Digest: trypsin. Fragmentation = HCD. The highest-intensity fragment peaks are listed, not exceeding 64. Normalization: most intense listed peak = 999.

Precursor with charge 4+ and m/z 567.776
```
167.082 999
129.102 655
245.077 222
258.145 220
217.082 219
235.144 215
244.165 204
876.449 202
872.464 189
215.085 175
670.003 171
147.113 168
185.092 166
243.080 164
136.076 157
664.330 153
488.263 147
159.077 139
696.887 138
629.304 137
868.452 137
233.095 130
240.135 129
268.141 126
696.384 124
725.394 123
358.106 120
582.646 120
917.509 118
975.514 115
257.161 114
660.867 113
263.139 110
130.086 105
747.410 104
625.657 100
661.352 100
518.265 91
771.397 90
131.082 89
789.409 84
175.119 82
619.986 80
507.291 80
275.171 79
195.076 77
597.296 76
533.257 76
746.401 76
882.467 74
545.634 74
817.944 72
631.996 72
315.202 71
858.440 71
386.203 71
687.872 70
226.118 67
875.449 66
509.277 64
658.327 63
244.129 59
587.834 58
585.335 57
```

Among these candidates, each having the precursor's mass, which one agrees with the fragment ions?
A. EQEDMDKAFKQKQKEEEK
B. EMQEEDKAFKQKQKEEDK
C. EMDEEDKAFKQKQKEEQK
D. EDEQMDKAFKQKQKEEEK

C.

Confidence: very strong, 99%
Fragment annotation: y1-H2O 129.102; y1-NH3 130.086; y1 147.113; a2 233.095; b2-H2O 243.080; y2-H2O 257.161; y2-NH3 258.145; y2 275.171; b3-H2O 358.106; y3-H2O 386.203; y12+++ 507.291; y4 533.257; y13+++ 545.634; y10++ 660.867; y5 661.352; y16+++ 670.003; y11-NH3++ 687.872; y11++ 696.384; y11++ isotope 696.887; y6-H2O 771.397; y6 789.409; y13++ 817.944; y14++ 882.467; y7 917.509